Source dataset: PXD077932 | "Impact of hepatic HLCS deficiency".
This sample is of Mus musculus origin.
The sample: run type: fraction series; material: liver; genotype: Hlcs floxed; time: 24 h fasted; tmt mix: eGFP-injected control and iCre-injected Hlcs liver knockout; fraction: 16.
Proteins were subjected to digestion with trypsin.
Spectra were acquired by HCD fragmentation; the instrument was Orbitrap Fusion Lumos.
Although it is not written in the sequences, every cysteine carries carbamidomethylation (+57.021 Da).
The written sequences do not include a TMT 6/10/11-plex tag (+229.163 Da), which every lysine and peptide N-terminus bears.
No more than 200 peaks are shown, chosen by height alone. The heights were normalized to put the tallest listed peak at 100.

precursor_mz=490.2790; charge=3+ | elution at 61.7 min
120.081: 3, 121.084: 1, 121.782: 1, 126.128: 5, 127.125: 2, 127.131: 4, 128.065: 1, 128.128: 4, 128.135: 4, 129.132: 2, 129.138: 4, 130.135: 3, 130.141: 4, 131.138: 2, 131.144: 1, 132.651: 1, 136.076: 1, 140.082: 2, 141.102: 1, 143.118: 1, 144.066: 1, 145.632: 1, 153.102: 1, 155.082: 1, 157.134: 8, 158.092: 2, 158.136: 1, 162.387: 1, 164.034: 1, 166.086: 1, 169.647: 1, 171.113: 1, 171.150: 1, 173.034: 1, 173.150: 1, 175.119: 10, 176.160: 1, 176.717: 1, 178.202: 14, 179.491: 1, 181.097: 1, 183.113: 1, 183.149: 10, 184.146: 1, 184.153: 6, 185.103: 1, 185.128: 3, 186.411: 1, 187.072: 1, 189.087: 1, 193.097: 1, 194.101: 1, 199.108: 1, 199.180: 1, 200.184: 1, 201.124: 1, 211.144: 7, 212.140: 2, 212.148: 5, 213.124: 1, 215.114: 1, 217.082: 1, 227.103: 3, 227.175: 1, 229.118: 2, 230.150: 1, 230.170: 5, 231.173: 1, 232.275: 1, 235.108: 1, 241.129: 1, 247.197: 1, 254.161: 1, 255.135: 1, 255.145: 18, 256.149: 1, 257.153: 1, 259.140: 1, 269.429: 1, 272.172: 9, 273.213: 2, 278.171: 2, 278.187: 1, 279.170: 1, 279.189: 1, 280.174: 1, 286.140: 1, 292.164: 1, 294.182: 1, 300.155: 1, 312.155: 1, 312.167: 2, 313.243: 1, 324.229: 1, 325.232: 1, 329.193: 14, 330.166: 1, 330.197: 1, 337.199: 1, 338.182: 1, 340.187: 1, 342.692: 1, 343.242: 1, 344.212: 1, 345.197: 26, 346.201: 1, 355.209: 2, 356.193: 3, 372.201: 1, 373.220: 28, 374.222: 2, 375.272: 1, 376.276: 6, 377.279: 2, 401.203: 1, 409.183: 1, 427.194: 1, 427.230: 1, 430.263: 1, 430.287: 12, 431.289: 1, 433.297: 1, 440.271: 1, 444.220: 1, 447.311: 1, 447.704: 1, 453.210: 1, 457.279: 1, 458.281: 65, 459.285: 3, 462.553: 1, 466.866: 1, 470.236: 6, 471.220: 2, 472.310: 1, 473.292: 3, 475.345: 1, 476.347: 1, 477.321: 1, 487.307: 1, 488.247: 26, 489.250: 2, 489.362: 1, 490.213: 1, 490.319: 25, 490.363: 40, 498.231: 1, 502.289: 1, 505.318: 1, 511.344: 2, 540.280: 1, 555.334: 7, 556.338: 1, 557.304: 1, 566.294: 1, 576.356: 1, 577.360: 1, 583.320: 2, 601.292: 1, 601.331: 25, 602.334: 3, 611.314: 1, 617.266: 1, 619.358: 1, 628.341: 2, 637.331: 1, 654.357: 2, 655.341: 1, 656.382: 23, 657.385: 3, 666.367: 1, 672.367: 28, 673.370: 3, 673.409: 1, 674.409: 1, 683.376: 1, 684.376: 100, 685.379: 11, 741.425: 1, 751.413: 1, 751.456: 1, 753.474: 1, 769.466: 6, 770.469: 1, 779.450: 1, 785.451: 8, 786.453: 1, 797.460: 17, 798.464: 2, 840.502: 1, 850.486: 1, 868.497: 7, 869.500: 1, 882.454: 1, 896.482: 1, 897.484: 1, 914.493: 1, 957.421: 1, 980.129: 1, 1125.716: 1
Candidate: DLPELALDTPR
ID confidence: 0.99
Modifications: only the fixed ones
Formula: C62[13C]4H110N15[15N]O21
Precursor error: +1.1 ppm
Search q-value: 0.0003
From protein: Programmed cell death protein 4 (Pdcd4, Q61823)
Location: 246-256
Species: Mus musculus
Precursor neutral mass: 1467.815 Da
Stretches of unproven order: none
Ions assigned: 126.128 (reporter), 127.125 (reporter), 127.131 (reporter), 128.128 (reporter), 128.135 (reporter), 129.132 (reporter), 129.138 (reporter), 130.135 (reporter), 130.141 (reporter), 131.138 (reporter), 131.144 (reporter), 157.134 (int. LA-CO), 158.092 (y1-NH3), 158.136 (int. LA-CO 13C), 171.113 (int. TP-CO), 175.119 (y1), 181.097 (int. TP-H2O), 183.149 (int. LP-CO), 185.128 (int. LA), 189.087 (int. DT-CO), 199.108 (int. TP), 201.124 (int. LD-CO), 211.144 (int. LP), 217.082 (int. DT), 227.103 (int. PE), 229.118 (int. LD), 230.170 (intact tag), 231.173 (intact tag 13C), 254.161 (y2-H2O), 255.145 (y2-NH3), 256.149 (y2-NH3 13C), 257.153 (y2-NH3 13C2), 272.172 (y2), 292.164 (y5-H2O²⁺), 300.155 (int. ALD), 312.155 (int. LDT-H2O), 330.166 (int. LDT), 340.187 (int. LPE), 345.197 (b1), 346.201 (b1 13C), 355.209 (y3-H2O), 356.193 (y3-NH3), 373.220 (y3), 374.222 (y3 13C), 401.203 (int. ALDT), 430.287 (a2), 431.289 (a2 13C), 440.271 (b2-H2O), 458.281 (b2), 459.285 (b2 13C), 470.236 (y4-H2O), 471.220 (y4-NH3), 488.247 (y4), 489.250 (y4 13C), 555.334 (b3), 556.338 (b3 13C), 583.320 (y5-H2O), 601.331 (y5), 602.334 (y5 13C), 654.357 (y6-H2O), 655.341 (y6-NH3), 656.382 (a4), 657.385 (a4 13C), 666.367 (b4-H2O), 672.367 (y6), 673.370 (y6 13C), 684.376 (b4), 685.379 (b4 13C), 769.466 (a5), 770.469 (a5 13C), 779.450 (b5-H2O), 785.451 (y7), 786.453 (y7 13C), 797.460 (b5), 798.464 (b5 13C), 840.502 (a6), 850.486 (b6-H2O), 868.497 (b6), 869.500 (b6 13C), 896.482 (y8-H2O), 897.484 (y8-H2O 13C), 914.493 (y8)